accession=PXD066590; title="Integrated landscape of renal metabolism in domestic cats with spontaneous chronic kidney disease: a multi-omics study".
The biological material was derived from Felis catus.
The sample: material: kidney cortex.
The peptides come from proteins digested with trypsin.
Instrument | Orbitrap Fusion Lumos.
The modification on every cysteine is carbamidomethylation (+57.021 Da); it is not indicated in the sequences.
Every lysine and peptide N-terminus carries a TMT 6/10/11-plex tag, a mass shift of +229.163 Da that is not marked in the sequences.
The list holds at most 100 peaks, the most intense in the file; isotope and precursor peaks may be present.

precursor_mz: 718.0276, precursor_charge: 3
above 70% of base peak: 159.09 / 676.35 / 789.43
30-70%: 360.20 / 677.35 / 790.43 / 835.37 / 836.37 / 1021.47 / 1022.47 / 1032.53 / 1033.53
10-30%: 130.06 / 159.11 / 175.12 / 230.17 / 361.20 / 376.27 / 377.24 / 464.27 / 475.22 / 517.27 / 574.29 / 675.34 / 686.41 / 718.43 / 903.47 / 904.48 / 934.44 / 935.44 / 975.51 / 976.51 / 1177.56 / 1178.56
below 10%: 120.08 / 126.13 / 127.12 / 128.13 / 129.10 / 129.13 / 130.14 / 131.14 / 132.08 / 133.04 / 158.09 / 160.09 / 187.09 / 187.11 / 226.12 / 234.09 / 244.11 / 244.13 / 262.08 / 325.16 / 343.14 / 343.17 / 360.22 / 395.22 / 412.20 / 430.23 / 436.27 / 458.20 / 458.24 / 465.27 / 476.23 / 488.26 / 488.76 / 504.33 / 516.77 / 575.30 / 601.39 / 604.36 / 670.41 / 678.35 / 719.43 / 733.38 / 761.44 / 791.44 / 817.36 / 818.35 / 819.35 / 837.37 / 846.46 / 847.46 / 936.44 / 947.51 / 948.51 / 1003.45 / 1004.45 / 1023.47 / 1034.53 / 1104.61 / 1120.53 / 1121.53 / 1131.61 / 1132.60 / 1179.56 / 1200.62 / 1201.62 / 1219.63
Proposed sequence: FSPDLWGVSVCTVDGQR
Posterior probability: 0.99
Molecular formula: C92[13C]4H147N24[15N]O29S
Calculated mass: 2151.0622 Da
Bond coverage: 14 of 16
Protein: glutaminase (GLS, A0ABI7ZHV7)
Position in protein: 259-275
Protein's organism: Felis catus
Order not fixed by the main ion series: P3-D4, G15-Q16
Annotated peaks: y1 175.12 | y3 360.20 | y4 475.22 | y5 574.29 | y6 675.34 | y7 835.37 | y8 934.44 | y9 1021.47 | y10 1120.53 | y11 1177.56 | b1 377.24 | b2 464.27 | b4 676.35 | b5 789.43 | b6 975.51 | b7 1032.53 | b8 1131.61 | y1-NH3 158.09 | y3-NH3 343.17 | y4-NH3 458.20 | y7-H2O 817.36 | y7-NH3 818.35 | y9-H2O 1003.45 | b9-H2O 1200.62 | a2 436.27 | a5 761.44 | a6 947.51 | internal VS-CO 159.11 | internal VS 187.11 | internal GVS-H2O 226.12 | internal CT-CO 234.09 | internal WG 244.11 | internal GVS 244.13 | internal CT 262.08 | imm F 120.08 | imm C(cam) 133.04 | imm W 159.09 | intact tag 230.17 | tag reporter 126.13 | tag reporter 127.12 | tag reporter 128.13 | tag reporter 129.13 | tag reporter 130.14 | tag reporter 131.14 | imm W 13C 160.09 | y3 13C 361.20 | b2 13C 465.27 | y4 13C 476.23 | y5 13C 575.30 | b4 13C 677.35 | b4 13C2 678.35 | b5 13C 790.43 | b5 13C2 791.44 | y7-NH3 13C 819.35 | y7 13C 836.37 | y7 13C2 837.37 | y8 13C 935.44 | y8 13C2 936.44 | a6 13C 948.51 | b6 13C 976.51 | y9-H2O 13C 1004.45 | y9 13C 1022.47 | y9 13C2 1023.47 | b7 13C 1033.53 | b7 13C2 1034.53 | y10 13C 1121.53 | y11 13C 1178.56 | y11 13C2 1179.56